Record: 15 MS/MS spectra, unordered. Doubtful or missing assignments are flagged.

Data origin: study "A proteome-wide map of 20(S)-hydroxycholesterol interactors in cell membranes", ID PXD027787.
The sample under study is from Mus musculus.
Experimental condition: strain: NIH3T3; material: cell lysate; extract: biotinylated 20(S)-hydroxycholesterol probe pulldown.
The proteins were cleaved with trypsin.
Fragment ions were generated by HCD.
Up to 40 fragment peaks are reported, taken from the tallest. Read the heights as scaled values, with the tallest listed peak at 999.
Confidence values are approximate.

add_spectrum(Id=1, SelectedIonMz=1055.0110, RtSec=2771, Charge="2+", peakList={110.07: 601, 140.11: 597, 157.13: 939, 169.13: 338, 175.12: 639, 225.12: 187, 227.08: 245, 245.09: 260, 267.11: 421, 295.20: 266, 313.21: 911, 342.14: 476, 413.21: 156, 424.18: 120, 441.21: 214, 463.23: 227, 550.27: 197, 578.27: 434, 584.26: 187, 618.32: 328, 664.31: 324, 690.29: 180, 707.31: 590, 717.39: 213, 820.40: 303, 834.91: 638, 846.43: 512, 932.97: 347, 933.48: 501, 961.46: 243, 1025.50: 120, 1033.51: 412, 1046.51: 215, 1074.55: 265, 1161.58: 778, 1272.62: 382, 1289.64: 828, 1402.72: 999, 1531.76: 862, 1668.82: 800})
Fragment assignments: 175.12 is y1, 618.32 is y5, 717.39 is y6, 846.43 is y7, 961.46 is y8, 1074.55 is y9, 1161.58 is y10, 1289.64 is y11, 1402.72 is y12, 1531.76 is y13, 1668.82 is y14, 834.91 is y14²⁺, 932.97 is y16²⁺, 245.09 is b2, 342.14 is b3, 441.21 is b4, 578.27 is b5, 707.31 is b6, 820.40 is b7, 1272.62 is y11-NH3, 227.08 is b2-H2O, 424.18 is b4-NH3, 690.29 is b6-NH3, 413.21 is a4, 550.27 is a5, 267.11 is int(HE), 463.23 is int(PVHE), 110.07 is Imm-H, 933.48 is y16²⁺+i
Putative IDs:
- (carb)-SNPVHEIQSLDEVTNLDR: 90%
Formula: C87H141N27O34; Precursor mass error: -2.8 ppm

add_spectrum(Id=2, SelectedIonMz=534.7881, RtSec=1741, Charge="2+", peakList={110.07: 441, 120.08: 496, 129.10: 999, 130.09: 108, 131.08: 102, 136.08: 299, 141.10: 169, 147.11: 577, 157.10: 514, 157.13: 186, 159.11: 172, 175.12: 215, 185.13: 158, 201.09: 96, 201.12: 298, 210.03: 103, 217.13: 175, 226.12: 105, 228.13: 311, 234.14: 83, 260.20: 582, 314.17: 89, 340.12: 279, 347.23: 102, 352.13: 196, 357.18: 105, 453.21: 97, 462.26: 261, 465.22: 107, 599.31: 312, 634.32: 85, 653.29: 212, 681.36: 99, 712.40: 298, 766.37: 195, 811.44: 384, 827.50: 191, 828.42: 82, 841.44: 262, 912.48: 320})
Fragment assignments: 147.11 is y1, 260.20 is y2, 462.26 is y4, 599.31 is y5, 712.40 is y6, 841.44 is y7, 912.48 is y8, 157.10 is b1, 228.13 is b2, 357.18 is b3, 130.09 is y1-NH3, 129.10 is a1, 201.09 is int(AE), 314.17 is int(AEL), 340.12 is int(HSD), 453.21 is int(LHSD), 110.07 is Imm-H
Putative IDs:
- (carb)-LAELHSDLK: 90%
Formula: C46H77N13O16; Precursor mass error: +0.5 ppm

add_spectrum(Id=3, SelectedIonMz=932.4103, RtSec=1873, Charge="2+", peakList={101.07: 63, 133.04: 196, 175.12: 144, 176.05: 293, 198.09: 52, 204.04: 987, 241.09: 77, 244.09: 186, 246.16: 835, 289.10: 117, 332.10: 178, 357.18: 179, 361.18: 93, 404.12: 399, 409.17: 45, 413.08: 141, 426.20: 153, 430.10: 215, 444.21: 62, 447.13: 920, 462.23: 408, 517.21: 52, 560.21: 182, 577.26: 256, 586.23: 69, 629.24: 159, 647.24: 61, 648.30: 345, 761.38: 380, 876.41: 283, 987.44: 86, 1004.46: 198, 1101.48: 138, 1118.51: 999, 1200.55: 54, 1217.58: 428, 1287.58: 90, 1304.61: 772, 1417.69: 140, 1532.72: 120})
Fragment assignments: 175.12 is y1, 246.16 is y2, 361.18 is y3, 462.23 is y4, 577.26 is y5, 648.30 is y6, 761.38 is y7, 876.41 is y8, 1004.46 is y9, 1118.51 is y10, 1217.58 is y11, 1304.61 is y12, 1417.69 is y13, 1532.72 is y14, 204.04 is b1, 332.10 is b2, 447.13 is b3, 560.21 is b4, 647.24 is b5, 987.44 is y9-NH3, 1101.48 is y10-NH3, 1200.55 is y11-NH3, 430.10 is b3-NH3, 629.24 is b5-H2O, 176.05 is a1, 244.09 is int(QD), 357.18 is int(QDL), 444.21 is int(QDLS), 101.07 is Imm-Q, 133.04 is Imm-C(cam)
Putative IDs:
- (carb)-C(cam)QDLSVNQDLADTDAR: 90%
Formula: C72H118N24O32S; Precursor mass error: -0.2 ppm

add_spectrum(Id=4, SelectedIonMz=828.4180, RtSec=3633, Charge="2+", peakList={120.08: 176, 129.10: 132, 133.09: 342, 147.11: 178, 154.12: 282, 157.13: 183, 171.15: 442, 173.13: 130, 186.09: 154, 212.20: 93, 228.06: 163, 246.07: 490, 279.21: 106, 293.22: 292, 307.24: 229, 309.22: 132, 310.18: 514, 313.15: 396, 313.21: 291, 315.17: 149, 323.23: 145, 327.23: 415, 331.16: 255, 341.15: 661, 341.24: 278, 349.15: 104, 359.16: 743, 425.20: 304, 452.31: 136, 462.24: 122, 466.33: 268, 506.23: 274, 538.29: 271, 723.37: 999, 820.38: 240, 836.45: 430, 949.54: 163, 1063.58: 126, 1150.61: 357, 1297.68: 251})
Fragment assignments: 147.11 is y1, 310.18 is y2, 425.20 is y3, 538.29 is y4, 723.37 is y6, 836.45 is y7, 949.54 is y8, 1063.58 is y9, 1150.61 is y10, 1297.68 is y11, 246.07 is b2, 359.16 is b3, 506.23 is b4, 820.38 is b7, 129.10 is y1-H2O, 228.06 is b2-H2O, 341.15 is b3-H2O, 331.16 is a3, 186.09 is int(GQ), 315.17 is int(SNL), 349.15 is int(FSN), 462.24 is int(IFSN), 120.08 is Imm-F
Putative IDs:
- (carb)-DSIFSNLIGQLDYK: 85%
Formula: C74H114N18O25; Precursor mass error: +0.7 ppm

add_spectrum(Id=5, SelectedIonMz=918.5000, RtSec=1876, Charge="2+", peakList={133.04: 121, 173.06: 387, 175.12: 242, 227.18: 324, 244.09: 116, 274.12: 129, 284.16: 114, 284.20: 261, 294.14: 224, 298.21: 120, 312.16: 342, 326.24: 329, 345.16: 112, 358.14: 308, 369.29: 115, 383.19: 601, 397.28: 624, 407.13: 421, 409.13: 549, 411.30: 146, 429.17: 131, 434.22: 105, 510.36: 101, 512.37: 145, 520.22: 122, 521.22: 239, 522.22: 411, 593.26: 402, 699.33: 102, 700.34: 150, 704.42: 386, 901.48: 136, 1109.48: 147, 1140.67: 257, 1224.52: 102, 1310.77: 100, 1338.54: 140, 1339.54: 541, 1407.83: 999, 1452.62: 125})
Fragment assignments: 1140.67 is y11, 1310.77 is y13, 1407.83 is y14, 704.42 is y14²⁺, 173.06 is b1, 244.09 is b2, 358.14 is b3, 429.17 is b4, 298.21 is int(LAL)
Putative IDs:
- (carb)-EANAPGLTSGPRPLALTK: 40%

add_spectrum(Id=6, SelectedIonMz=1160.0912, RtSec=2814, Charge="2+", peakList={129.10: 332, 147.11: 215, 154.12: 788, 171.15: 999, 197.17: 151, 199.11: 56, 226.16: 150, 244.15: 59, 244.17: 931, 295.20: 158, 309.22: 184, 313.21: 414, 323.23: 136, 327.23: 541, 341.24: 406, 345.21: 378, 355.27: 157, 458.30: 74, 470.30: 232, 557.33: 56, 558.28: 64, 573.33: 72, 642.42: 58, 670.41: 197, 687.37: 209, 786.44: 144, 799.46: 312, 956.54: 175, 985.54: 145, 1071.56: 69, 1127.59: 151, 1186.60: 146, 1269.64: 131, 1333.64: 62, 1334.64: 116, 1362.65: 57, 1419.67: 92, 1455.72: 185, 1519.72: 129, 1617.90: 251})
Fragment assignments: 147.11 is y1, 244.17 is y2, 345.21 is y3, 458.30 is y4, 573.33 is y5, 687.37 is y6, 786.44 is y7, 956.54 is y9, 1071.56 is y10, 1186.60 is y11, 1333.64 is y12, 1519.72 is y13, 355.27 is b3, 470.30 is b4, 557.33 is b5, 670.41 is b6, 799.46 is b7, 985.54 is b8, 1419.67 is b12, 129.10 is y1-H2O, 226.16 is y2-H2O, 1269.64 is y12-CH4SO, 1455.72 is y13-CH4SO, 642.42 is a6, 1127.59 is precursor-CH4SO²⁺, 199.11 is int(TP), 1334.64 is y12+i
Putative IDs:
- KLIDSLEWM(ox)DDGLVNDITPK at M+1: 90%
Formula: C102H164N24O35S

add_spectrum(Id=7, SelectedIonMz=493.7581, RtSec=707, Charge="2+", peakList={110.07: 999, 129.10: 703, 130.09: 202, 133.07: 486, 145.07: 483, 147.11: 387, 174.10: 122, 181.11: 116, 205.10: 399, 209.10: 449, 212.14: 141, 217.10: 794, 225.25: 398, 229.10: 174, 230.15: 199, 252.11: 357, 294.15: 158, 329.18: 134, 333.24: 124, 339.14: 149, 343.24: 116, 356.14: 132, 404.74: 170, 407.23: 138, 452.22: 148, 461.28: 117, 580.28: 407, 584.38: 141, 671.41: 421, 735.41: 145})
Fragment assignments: 147.11 is y1, 294.15 is y2, 407.23 is y3, 735.41 is y6, 252.11 is b2, 339.14 is b3, 452.22 is b4, 580.28 is b5, 129.10 is y1-H2O, 130.09 is y1-NH3, 230.15 is y2-CH4SO, 343.24 is y3-CH4SO, 584.38 is y5-CH4SO, 671.41 is y6-CH4SO, 329.18 is int(SIQ), 110.07 is Imm-H
Putative IDs:
- (carb)-AHSIQIM(ox)K: 85%
Formula: C41H71N13O13S; Precursor mass error: +0.1 ppm

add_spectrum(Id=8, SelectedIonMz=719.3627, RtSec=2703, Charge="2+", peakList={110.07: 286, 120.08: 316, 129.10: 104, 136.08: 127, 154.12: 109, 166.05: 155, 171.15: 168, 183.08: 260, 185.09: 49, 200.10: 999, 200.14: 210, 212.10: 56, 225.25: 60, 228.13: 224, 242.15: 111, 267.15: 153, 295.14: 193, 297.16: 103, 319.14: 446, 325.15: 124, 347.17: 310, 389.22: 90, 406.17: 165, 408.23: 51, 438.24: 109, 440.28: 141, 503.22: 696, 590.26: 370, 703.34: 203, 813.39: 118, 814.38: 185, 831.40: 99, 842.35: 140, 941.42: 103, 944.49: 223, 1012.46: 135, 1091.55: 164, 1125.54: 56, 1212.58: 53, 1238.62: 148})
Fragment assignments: 319.14 is y2, 406.17 is y3, 503.22 is y4, 590.26 is y5, 703.34 is y6, 831.40 is y7, 944.49 is y8, 1091.55 is y9, 1238.62 is y10, 200.10 is b2, 347.17 is b3, 813.39 is y7-H2O, 814.38 is y7-NH3, 183.08 is b2-NH3, 185.09 is int(SP), 242.15 is int(LQ), 267.15 is int(FF-CO), 295.14 is int(FF), 389.22 is int(FLQ), 408.23 is int(FFL), 110.07 is Imm-H, 120.08 is Imm-F, 136.08 is Imm-Y
Putative IDs:
- AQFFLQLSPSHY: 99%
Formula: C69H96N16O18; Precursor mass error: +1.4 ppm

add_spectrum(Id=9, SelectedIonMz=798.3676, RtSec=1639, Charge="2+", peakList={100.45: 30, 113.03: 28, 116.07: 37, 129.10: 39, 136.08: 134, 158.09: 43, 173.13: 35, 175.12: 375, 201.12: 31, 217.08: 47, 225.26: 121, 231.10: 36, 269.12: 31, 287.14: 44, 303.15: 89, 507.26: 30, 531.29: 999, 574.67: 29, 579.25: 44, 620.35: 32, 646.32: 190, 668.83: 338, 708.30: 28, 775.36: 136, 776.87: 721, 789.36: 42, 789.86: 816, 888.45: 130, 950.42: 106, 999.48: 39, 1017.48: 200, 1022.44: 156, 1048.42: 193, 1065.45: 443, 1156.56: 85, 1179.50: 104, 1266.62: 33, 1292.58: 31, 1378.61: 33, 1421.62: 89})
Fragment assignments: 175.12 is y1, 531.29 is y5, 646.32 is y6, 775.36 is y7, 888.45 is y8, 1017.48 is y9, 668.83 is y11²⁺, 579.25 is b4, 708.30 is b5, 950.42 is b7, 1065.45 is b8, 1179.50 is b10, 1292.58 is b11, 1421.62 is b12, 158.09 is y1-NH3, 287.14 is y2-NH3, 999.48 is y9-H2O, 1156.56 is y10-NH3, 1048.42 is b8-NH3, 789.36 is precursor-H2O²⁺, 789.86 is precursor-NH3²⁺, 136.08 is Imm-Y
Putative IDs:
- (carb)-SEYRELEDGGLER: 85%
Formula: C65H102N20O27; Precursor mass error: -1.1 ppm

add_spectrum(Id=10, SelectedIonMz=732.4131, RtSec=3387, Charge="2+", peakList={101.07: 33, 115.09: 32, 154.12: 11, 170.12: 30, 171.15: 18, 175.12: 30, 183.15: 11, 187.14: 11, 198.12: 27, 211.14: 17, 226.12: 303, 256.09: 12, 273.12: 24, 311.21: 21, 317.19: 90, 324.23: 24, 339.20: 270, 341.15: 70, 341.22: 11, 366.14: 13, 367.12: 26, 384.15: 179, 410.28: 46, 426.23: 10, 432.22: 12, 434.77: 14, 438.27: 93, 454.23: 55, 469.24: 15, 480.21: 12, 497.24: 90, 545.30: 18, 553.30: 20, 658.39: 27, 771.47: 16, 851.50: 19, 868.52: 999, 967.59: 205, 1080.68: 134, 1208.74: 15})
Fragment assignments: 175.12 is y1, 317.19 is y3, 432.22 is y4, 545.30 is y5, 658.39 is y6, 771.47 is y7, 868.52 is y8, 434.77 is y8²⁺, 967.59 is y9, 1080.68 is y10, 1208.74 is y11, 256.09 is b2, 384.15 is b3, 497.24 is b4, 851.50 is y8-NH3, 366.14 is b3-H2O, 367.12 is b3-NH3, 480.21 is b4-NH3, 469.24 is a4, 183.15 is int(PI-CO), 198.12 is int(PQ-CO), 211.14 is int(PI), 226.12 is int(PQ), 324.23 is int(PIL), 339.20 is int(PQL), 341.22 is int(QLV), 438.27 is int(PQLV), 101.07 is Imm-Q
Putative IDs:
- (carb)-DPQLVPILIDAAR: 80%

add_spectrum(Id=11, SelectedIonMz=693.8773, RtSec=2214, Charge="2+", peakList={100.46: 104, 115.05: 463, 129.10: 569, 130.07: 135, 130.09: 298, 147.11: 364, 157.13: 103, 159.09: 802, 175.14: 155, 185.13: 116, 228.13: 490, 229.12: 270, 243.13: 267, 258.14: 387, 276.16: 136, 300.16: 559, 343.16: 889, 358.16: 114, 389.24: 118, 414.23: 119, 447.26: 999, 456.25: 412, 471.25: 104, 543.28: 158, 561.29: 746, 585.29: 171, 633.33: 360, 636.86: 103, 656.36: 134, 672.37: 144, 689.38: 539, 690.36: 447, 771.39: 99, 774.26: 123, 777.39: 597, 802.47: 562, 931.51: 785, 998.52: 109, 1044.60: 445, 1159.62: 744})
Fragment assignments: 147.11 is y1, 276.16 is y2, 389.24 is y3, 561.29 is y5, 689.38 is y6, 802.47 is y7, 931.51 is y8, 1044.60 is y9, 1159.62 is y10, 636.86 is y11²⁺, 115.05 is b1, 228.13 is b2, 343.16 is b3, 456.25 is b4, 585.29 is b5, 998.52 is b9, 129.10 is y1-H2O, 130.09 is y1-NH3, 258.14 is y2-H2O, 543.28 is y5-H2O, 229.12 is int(LD), 243.13 is int(LE), 358.16 is int(DLE), 414.23 is int(LKGD), 471.25 is int(LDLE)
Putative IDs:
- (carb)-ALDLELKGDIEK: 90%
Formula: C60H103N15O22; Precursor mass error: -0.1 ppm

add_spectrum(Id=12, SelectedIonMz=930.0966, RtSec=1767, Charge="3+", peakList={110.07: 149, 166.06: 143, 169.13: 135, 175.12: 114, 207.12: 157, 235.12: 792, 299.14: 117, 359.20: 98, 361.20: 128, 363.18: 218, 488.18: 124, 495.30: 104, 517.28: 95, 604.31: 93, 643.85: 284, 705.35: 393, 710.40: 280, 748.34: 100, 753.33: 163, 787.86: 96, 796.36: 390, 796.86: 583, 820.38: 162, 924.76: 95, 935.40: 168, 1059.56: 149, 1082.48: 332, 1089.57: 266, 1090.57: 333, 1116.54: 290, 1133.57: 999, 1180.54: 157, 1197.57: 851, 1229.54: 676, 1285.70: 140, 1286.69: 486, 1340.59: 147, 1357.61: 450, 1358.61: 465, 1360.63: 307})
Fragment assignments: 175.12 is y1, 359.20 is y3, 517.28 is y5, 604.31 is y6, 705.35 is y7, 820.38 is y8, 935.40 is y9, 1082.48 is y10, 1229.54 is y11, 1357.61 is y12, 796.36 is y14²⁺, 495.30 is b4, 710.40 is b6, 1197.57 is b11, 1340.59 is y12-NH3, 787.86 is y14-NH3²⁺, 1133.57 is b11-CH4SO, 1180.54 is b11-NH3, 207.12 is int(PH-CO), 235.12 is int(PH), 363.18 is int(PHQ), 488.18 is int(PGM(ox)AD), 110.07 is Imm-H, 796.86 is y14²⁺+i, 1358.61 is y12+i
Putative IDs:
- (carb)-RVPVSQPGM(ox)ADPHQFFDDTSSAPSR: 65%

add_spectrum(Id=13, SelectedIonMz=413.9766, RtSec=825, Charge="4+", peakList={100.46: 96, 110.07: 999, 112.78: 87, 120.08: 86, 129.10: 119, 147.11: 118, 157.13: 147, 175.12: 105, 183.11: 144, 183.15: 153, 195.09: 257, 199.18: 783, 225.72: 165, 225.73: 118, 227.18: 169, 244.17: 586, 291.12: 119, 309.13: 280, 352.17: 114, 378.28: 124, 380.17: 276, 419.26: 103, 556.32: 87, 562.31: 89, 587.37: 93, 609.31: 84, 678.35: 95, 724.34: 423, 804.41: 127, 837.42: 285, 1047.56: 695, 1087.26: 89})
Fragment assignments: 147.11 is y1, 244.17 is y2, 609.31 is y5, 724.34 is y6, 837.42 is y7, 1047.56 is y9, 678.35 is y12²⁺, 227.18 is b2, 129.10 is y1-H2O, 199.18 is a2, 195.09 is int(GH), 309.13 is int(NGH), 380.17 is int(ANGH), 110.07 is Imm-H
Putative IDs:
- LLANGHPILN(deam)NNHPK: 90%
- LLANGHPILNN(deam)NHPK: 5%
- LLANGHPILNNN(deam)HPK: 5%
The peaks do not settle the modification site.
Formula: C73H117N23O21; Precursor mass error: -1.3 ppm

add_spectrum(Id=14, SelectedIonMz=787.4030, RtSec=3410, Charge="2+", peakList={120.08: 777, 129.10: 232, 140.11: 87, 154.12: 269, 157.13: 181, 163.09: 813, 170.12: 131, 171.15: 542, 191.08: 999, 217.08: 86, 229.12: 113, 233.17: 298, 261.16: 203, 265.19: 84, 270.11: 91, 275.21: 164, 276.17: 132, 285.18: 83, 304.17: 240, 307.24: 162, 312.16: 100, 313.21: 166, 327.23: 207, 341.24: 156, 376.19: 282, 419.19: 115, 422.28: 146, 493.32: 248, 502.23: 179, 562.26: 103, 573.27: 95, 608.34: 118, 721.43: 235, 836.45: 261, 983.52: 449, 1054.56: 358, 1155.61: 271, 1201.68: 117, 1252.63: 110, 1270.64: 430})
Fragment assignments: 275.21 is y2, 422.28 is y3, 493.32 is y4, 608.34 is y5, 721.43 is y6, 836.45 is y7, 983.52 is y8, 1054.56 is y9, 1155.61 is y10, 1270.64 is y11, 191.08 is b1, 304.17 is b2, 419.19 is b3, 129.10 is y1-H2O, 1252.63 is y11-H2O, 502.23 is b4-H2O, 573.27 is b5-H2O, 163.09 is a1, 276.17 is a2, 217.08 is int(DT), 229.12 is int(LD), 376.19 is int(FDL), 120.08 is Imm-F
Putative IDs:
- (carb)-FLDTAFDLDAFKK: 85%
Formula: C74H108N16O22; Precursor mass error: +5.7 ppm

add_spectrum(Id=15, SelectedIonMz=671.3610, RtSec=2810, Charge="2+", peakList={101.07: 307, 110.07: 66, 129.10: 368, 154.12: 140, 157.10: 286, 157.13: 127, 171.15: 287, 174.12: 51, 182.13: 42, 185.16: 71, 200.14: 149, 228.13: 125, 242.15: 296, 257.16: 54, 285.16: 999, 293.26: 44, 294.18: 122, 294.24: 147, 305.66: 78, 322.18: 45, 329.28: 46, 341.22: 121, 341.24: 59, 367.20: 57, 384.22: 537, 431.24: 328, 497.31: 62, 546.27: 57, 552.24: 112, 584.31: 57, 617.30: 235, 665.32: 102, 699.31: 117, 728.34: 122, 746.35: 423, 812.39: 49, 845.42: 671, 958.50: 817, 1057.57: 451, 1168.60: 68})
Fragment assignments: 294.18 is y2, 431.24 is y3, 546.27 is y4, 617.30 is y5, 746.35 is y6, 845.42 is y7, 958.50 is y8, 1057.57 is y9, 157.10 is b1, 285.16 is b2, 384.22 is b3, 497.31 is b4, 728.34 is y6-H2O, 1168.60 is y10-NH3, 584.31 is y10-H2O²⁺, 367.20 is b3-NH3, 129.10 is a1, 257.16 is a2, 200.14 is int(QV-CO), 228.13 is int(QV), 341.22 is int(QVL), 101.07 is Imm-Q, 110.07 is Imm-H
Putative IDs:
- (carb)-IQVLVEADHFK: 90%
Formula: C61H96N16O18; Precursor mass error: -1.0 ppm